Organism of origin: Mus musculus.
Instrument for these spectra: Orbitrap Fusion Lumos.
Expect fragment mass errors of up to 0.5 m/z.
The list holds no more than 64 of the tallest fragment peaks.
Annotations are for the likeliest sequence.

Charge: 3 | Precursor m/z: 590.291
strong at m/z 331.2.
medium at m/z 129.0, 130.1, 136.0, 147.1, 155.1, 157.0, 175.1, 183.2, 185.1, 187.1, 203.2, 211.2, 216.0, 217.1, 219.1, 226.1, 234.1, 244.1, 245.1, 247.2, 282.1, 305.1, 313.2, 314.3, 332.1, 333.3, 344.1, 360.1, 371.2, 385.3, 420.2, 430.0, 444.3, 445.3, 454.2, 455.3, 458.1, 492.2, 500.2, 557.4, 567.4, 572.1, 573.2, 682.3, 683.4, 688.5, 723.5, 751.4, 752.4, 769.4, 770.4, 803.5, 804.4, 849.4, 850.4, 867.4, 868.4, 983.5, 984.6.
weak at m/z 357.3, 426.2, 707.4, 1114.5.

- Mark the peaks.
  * 147.1 = y1 +K
* 234.1 = y2 +S
* 331.2 = y3 +P
* 444.3 = y4 +L
* 557.4 = y5 +L
* 688.5 = y6 +M
* 867.4 = b7
* 313.2 = y3-H2O
* 426.2 = y4-H2O
* 183.2 = b2-H3PO4
* 454.2 = b4-H3PO4
* 567.4 = b5-H3PO4
* 682.3 = b6-H3PO4
* 849.4 = b7-H2O
* 385.3 = b7-H3PO4 2+
* 983.5 = b9-H3PO4
* 492.2 = b9-H3PO4 2+
* 1114.5 = b10-H3PO4
* 683.4 = b6-H3PO4 iso1
* 984.6 = b9-H3PO4 iso1

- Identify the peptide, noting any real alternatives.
  S(ph)LDRLDSVDMLLPSK, firm

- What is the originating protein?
  Disks large-associated protein 4 (Dlgap4, B1AZP2), residues 415 to 429.

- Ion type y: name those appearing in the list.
  y1, y2, y3, y4, y5 and y6.

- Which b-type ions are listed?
  b7.